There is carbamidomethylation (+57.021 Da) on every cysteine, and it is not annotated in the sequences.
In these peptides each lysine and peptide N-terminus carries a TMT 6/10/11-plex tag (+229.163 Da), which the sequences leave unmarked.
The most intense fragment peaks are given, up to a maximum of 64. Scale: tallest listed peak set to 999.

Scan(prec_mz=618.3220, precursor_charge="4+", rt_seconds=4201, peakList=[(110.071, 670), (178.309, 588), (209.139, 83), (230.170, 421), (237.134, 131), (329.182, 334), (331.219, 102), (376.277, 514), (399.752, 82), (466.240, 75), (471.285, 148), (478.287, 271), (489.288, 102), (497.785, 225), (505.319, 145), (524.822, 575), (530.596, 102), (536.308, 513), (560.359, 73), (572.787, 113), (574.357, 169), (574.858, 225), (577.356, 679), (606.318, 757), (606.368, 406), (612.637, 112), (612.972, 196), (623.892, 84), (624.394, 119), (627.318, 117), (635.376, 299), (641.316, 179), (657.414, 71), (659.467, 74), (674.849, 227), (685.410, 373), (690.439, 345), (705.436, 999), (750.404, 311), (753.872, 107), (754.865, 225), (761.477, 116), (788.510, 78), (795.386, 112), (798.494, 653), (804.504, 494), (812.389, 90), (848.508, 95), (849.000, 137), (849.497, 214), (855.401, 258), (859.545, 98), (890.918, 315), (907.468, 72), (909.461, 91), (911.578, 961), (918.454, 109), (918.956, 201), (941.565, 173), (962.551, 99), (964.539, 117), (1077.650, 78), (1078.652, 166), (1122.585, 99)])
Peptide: not identified
Observed mass: 2469.259 Da

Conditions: The sample derives from Arabidopsis thaliana. Conditions of this sample: strain: Col-4; material: seedlings; genotype: wild type; medium: half-strength Murashige and Skoog, 1% sucrose, agar; fraction: 5. Proteolytic enzyme: trypsin. The fragmentation method was HCD, and the measurements were made on Orbitrap Fusion Lumos.